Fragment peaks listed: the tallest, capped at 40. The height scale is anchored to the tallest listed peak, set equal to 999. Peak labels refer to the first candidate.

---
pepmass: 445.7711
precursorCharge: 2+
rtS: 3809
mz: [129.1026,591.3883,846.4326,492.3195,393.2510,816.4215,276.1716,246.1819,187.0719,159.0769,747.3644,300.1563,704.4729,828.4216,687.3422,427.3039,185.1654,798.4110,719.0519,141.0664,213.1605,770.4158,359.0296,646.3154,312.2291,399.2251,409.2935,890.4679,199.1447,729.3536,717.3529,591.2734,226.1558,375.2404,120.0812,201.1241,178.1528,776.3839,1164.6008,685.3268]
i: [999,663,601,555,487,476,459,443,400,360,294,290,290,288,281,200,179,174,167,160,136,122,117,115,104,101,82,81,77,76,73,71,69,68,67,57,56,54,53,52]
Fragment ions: immonium F = 120.0812; a_2 = 159.0769; b_2 = 187.0719; y_2 = 246.1819; b_3 = 300.1563; int IVV = 312.2291; y_3-H2O = 375.2404; y_3 = 393.2510; b_4 = 399.2251; y_4 = 492.3195; y_5 = 591.3883; y_6 = 704.4729
Shortlist:
1. GEIVVFKV	very strong
Chemical formula: C43H71N9O11; Matched intensity: 41%; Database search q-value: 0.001; Source protein: Signal peptidase complex catalytic subunit SEC11C (SEC11C, Q9BY50)

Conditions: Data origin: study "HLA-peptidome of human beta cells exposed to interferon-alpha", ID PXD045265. Source species: Homo sapiens. Sample conditions: strain: ECN90 beta-cell line; material: pancreatic beta cells; treatment: interferon-alpha; fraction: odd HPLC fractions pool. The spectra come from peptides that were not subjected to protease digestion. Spectra from Q Exactive HF.